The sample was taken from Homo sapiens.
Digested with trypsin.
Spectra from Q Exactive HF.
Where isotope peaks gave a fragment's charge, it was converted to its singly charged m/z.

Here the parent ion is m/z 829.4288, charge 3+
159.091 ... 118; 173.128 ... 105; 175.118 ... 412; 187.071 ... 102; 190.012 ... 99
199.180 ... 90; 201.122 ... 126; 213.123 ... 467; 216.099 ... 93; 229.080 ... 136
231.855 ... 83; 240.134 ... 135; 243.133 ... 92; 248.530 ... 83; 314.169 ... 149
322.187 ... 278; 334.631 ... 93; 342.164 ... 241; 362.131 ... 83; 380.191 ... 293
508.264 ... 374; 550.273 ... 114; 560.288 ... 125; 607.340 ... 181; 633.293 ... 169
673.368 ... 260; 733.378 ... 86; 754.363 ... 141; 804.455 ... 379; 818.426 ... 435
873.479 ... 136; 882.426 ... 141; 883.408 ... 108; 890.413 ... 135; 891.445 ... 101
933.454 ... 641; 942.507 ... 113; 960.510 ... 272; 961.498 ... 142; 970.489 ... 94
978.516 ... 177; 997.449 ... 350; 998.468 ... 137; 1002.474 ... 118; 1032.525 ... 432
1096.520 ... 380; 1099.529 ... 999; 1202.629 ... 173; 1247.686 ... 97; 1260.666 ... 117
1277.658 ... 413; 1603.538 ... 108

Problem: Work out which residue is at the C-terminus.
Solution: Arginine, symbol R.

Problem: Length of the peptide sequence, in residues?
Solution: 21 residues in total.

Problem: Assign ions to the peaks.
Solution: 175.118 -> y1, 322.187 -> y2, 508.264 -> y3, 607.340 -> y4, 754.363 -> y5, 882.426 -> y6, 997.449 -> y7, 1096.520 -> y8, 243.133 -> b2, 380.191 -> b3, 804.455 -> b7, 978.516 -> b9, 1277.658 -> b12, 818.426 -> y6-CH4SO, 933.454 -> y7-CH4SO, 1032.525 -> y8-CH4SO, 560.288 -> b5-H2O, 673.368 -> b6-H2O, 873.479 -> b8-H2O, 960.510 -> b9-H2O, 1202.629 -> b11-H2O, 173.128 -> internal-LS-CO, 187.071 -> internal-EG, 201.122 -> internal-LS, 159.091 -> W immonium

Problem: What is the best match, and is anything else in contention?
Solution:
- ELHPTLLSSLEGIVDQM(ox)VWFR (confident, 99%)

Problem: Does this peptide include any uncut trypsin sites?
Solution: It has none.

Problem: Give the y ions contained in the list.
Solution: y1, y2, y3, y4, y5, y6, y7 and y8.

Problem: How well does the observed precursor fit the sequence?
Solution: The theoretical m/z is 829.4298, which gives an error of -1.2 ppm.

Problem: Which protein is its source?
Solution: Transformation/transcription domain-associated protein (TRRAP, Q9Y4A5), residues 3309 to 3329.